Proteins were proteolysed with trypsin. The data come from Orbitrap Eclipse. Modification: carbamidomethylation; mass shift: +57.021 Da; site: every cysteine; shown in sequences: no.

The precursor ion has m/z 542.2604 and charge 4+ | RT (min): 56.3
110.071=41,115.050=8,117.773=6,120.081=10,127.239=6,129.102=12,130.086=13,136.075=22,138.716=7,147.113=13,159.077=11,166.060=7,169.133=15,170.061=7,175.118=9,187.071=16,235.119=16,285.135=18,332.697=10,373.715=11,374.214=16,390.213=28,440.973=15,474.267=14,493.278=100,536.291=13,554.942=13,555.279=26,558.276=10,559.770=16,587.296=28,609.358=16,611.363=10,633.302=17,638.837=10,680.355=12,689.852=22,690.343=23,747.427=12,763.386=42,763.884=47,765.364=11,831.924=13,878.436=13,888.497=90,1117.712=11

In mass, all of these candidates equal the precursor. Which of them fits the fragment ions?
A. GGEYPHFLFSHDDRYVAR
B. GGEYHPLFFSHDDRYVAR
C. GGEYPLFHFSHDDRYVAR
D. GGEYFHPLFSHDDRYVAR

GGEYPHFLFSHDDRYVAR, listed as A.

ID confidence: 99%
Annotation:
m/z 110.071: imm H
m/z 115.050: b2
m/z 120.081: imm F
m/z 136.075: imm Y
m/z 175.118: y1
m/z 332.697: y5^2+
m/z 390.213: y6^2+
m/z 554.942: y13^3+
m/z 559.770: y9^2+
m/z 587.296: y14^3+
m/z 633.302: y10^2+
m/z 689.852: y11^2+
m/z 763.386: y12^2+
m/z 763.884: y12^2+ iso1
m/z 831.924: y13^2+